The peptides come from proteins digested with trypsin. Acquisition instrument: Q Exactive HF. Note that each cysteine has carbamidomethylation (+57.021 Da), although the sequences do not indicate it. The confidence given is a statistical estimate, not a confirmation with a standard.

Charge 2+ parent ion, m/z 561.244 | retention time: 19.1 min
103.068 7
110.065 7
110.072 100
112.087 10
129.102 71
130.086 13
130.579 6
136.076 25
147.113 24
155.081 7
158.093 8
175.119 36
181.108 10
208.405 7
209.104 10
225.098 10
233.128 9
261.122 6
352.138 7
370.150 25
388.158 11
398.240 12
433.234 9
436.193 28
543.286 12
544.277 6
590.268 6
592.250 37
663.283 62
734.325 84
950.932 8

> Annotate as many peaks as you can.
y_1 (175.119); y_5 (592.250); y_6 (663.283); y_7 (734.325); y_8 2+ (436.193); b_3 (388.158); y_1-NH3 (158.093); b_3-H2O (370.150); int. HA-CO (181.108); int. HA (209.104); int. SH (225.098); H immonium (110.072); R-NH3 immonium (112.087); Y immonium (136.076)

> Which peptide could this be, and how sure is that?
YSHAAGECAR
Estimated probability: 0.99

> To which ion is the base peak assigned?
m/z 110.072 = H immonium; the immonium ion of histidine.

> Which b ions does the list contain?
b3.

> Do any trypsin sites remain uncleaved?
None.

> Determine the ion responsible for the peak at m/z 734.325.
At m/z 734.325: y_7, corresponding to the last 7 residues (AAGECAR), charge 1+.